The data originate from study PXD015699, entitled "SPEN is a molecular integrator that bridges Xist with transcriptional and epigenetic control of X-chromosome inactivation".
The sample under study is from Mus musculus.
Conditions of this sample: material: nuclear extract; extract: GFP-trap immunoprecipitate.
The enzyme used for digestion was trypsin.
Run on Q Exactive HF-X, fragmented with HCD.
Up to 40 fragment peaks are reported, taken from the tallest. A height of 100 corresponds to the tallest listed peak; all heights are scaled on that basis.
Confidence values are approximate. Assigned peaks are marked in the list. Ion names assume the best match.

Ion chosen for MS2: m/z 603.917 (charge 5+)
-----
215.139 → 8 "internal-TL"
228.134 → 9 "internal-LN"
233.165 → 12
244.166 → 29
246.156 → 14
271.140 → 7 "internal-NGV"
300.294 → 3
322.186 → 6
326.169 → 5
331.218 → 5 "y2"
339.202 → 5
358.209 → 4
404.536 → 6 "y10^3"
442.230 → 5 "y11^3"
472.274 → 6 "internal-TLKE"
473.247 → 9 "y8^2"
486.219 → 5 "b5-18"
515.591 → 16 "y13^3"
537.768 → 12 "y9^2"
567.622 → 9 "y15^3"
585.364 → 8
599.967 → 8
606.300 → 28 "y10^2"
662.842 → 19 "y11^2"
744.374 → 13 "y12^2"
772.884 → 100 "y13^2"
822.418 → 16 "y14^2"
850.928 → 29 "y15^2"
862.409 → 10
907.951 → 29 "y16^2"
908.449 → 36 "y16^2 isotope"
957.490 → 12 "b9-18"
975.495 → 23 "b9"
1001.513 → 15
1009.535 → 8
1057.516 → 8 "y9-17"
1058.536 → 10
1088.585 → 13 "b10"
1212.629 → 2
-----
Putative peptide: LSDSTLKETLLNGVGYLHEGLSPMERR
Match confidence: high, 90%
Not ruled out: none found
Mods: none
Calculated mass: 3014.5495 Da
Explained intensity: 75%
Bond coverage: 12 of 26